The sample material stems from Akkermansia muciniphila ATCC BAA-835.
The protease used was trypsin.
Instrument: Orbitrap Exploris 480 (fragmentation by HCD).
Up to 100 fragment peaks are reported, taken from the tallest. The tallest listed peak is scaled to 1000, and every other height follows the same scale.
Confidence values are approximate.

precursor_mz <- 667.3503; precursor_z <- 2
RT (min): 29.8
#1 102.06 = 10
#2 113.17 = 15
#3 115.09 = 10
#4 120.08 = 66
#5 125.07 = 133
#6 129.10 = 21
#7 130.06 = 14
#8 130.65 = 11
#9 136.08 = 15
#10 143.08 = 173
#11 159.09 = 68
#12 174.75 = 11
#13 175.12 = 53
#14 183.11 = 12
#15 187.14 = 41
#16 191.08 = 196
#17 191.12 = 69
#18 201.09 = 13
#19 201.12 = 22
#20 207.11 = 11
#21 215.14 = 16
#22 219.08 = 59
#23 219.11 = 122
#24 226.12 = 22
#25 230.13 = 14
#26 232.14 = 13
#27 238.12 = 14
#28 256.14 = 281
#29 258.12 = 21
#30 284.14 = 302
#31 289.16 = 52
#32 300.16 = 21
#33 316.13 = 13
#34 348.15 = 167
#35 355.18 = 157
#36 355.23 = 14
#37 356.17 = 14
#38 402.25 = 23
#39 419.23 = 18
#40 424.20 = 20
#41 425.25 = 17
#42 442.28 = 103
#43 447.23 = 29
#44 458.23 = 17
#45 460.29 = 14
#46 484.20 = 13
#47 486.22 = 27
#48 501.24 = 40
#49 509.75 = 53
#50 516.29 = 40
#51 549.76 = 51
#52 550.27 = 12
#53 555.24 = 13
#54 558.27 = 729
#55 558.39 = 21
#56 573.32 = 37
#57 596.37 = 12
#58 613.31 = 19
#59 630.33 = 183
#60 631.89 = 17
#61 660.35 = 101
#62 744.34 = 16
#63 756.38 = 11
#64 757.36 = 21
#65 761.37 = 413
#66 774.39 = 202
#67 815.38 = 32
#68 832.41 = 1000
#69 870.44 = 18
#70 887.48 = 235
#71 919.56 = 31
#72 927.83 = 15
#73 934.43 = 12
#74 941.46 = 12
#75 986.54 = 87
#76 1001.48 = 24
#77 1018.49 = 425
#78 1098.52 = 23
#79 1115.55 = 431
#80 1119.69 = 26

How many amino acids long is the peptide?
The peptide has 12 residues.

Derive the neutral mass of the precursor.
1332.686 Da, calculated as (m/z − 1.00728) × 2.

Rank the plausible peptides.
  FAEVLNSMPAVR (99%)

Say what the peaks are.
175.12	y1
442.28	y4
573.32	y5
660.35	y6
774.39	y7
887.48	y8
986.54	y9
219.11	b2
348.15	b3
447.23	b4
425.25	y4-NH3
756.38	y7-H2O
757.36	y7-NH3
191.12	a2
419.23	a4
300.16	internal AEV
102.06	immonium E
120.08	immonium F
Looks chimeric with: SMPWAMNNINR (2+), giving b2 219.08, y2 289.16, b3 316.13, y3 402.25, y4 516.29, y5 630.33, y6 761.37, y7 832.41, y8 1018.49, y9 1115.55